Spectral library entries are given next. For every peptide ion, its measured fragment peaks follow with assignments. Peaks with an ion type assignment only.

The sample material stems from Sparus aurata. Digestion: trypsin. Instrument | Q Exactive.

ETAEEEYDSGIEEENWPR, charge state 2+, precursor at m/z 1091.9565
1331.579,100 [y11]
1494.638,92 [y12]
1216.553,90 [y10]
1129.521,83 [y9]
959.415,80 [y7]
272.170,71 [y2]
1624.687,48 [y13 isotope]
572.288,48 [y4]
259.091,45 [int(EE)]
201.086,43 [int(AE)]
1623.687,38 [y13]
284.122,35 [b3-H2O]
830.377,33 [y6]
701.334,28 [y5]
213.086,27 [b2-H2O]
413.165,27 [b4-H2O]
1072.503,27 [y8]
175.118,26 [y1]
1752.719,25 [y14]
241.081,23 [int(EE-H2O)]
458.248,21 [y3]
330.129,21 [int(AEE)]
231.096,19 [b2]
302.133,19 [b3]
542.208,19 [b5-H2O]
370.123,17 [int(EEE-H2O)]
173.091,17 [int(TA)]
560.218,17 [b5]
431.176,16 [b4]
671.247,16 [b6-H2O]
388.134,15 [int(EEE)]
1313.568,12 [y11-H2O]
1476.625,11 [y12-H2O]
459.171,10 [int(AEEE)]
689.257,10 [b6]
255.144,9 [y2-NH3]
203.102,8 [a2]
Match probability: 99%

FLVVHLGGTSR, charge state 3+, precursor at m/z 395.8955
120.080,100 [F immonium]
86.096,76 [L/I immonium]
110.071,28 [H immonium]
364.193,24 [y7++]
477.239,24 [y5]
233.163,22 [a2]
590.322,19 [y6]
175.118,10 [y1]
727.379,9 [y7]
336.201,7 [int(VVH)]
251.149,6 [int(HL)]
223.154,6 [int(HL-CO)]
237.133,6 [int(VH)]
213.158,5 [int(LV)]
185.164,5 [int(LV-CO)]
413.727,5 [y8++]
261.158,4 [b2]
463.261,3 [y9++]
826.448,3 [y8]
519.803,2 [y10++]
158.091,2 [y1-NH3]
420.217,2 [y4]
Match probability: 99%

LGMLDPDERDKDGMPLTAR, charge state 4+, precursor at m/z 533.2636
800.887,100 [y14++]
557.338,73 [y5]
694.848,42 [y12++]
279.173,28 [y5++]
858.399,28 [y15++]
745.399,25 [y7]
189.068,23 [int(GM)]
161.074,22 [int(GM-CO)]
217.136,21 [int(ML-CO)]
914.942,19 [y16++]
347.202,18 [y3]
175.118,17 [y1]
460.285,13 [y4]
171.112,13 [b2]
302.152,11 [b3]
229.117,10 [int(LD)]
201.122,10 [int(LD-CO)]
792.378,9 [y14-NH3++]
183.148,9 [int(PL-CO)]
860.419,7 [y8]
463.568,6 [y12+++]
752.360,6 [y13++]
630.327,6 [y11++]
360.156,6 [int(MLD)]
417.178,6 [int(GMLD)]
213.086,5 [int(DP)]
686.340,5 [y12-NH3++]
613.255,5 [int(PDERD)]
211.143,4 [int(PL)]
572.602,4 [y15+++]
610.298,4 [y16+++]
245.131,4 [int(ML)]
791.882,4 [y14-H2O++]
Match probability: 99%

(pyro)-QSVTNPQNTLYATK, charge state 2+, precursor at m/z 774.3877
1035.540,100 [y9]
381.174,51 [b4-H2O]
129.102,36 [y1-H2O]
518.275,35 [y9++]
399.185,27 [b4]
216.097,25 [int(TN)]
482.258,24 [y4]
319.196,23 [y3]
810.432,22 [y7]
147.112,21 [y1]
248.159,18 [y2]
226.117,16 [int(PQ)]
298.138,16 [b3]
270.143,14 [a3]
201.122,14 [int(VT)]
696.388,12 [y6]
173.127,11 [int(VT-CO)]
280.128,11 [b3-H2O]
136.075,11 [Y immonium]
130.086,11 [y1-NH3]
340.160,11 [int(NPQ)]
1017.528,10 [y9-H2O]
938.487,9 [y8]
595.344,9 [y5]
441.206,9 [int(TNPQ)]
397.204,8 [y7-NH3++]
198.086,8 [int(TN-H2O)]
1149.589,8 [y10]
509.760,8 [y9-NH3++]
183.112,8 [int(VT-H2O)]
495.217,8 [b5-H2O]
921.463,6 [y8-NH3]
Match probability: 99%